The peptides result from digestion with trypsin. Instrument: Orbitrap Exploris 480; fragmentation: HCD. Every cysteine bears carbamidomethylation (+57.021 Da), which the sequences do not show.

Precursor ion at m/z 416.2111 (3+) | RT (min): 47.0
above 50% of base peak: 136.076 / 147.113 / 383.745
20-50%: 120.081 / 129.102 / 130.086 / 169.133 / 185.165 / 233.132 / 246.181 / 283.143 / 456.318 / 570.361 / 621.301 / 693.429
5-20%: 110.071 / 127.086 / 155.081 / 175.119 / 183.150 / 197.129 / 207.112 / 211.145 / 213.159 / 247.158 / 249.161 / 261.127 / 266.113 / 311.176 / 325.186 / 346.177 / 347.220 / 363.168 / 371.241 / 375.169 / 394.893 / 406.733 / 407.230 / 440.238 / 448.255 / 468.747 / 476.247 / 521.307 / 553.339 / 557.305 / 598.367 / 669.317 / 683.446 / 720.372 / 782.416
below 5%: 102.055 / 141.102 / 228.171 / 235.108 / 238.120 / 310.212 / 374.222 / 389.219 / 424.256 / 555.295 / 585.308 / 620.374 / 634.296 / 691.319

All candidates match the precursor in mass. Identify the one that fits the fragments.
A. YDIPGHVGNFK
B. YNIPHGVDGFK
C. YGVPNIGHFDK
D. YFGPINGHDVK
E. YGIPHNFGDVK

Answer: D
In terms of matched b and y ions, the counts are 1 for A, 1 for B, 1 for C, 5 for D and 2 for E.

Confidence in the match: very high, 99%
Fragment ions:
immonium H	110.071
immonium F	120.081
y1-H2O+	129.102
y1-NH3+	130.086
immonium Y	136.076
y1+	147.113
y2-H2O+	228.171
y2+	246.181
a2+	283.143
int. PIN	325.186
y8++	440.238
y9++	468.747
int. PINGHD	634.296
y7+	782.416
Probably mixed in: M[+15.9949]INPIVK [z=2] - b2+ 261.127, b3+ 375.169, y4+ 456.318, y5+ 570.361, b5+ 585.308, y6+ 683.446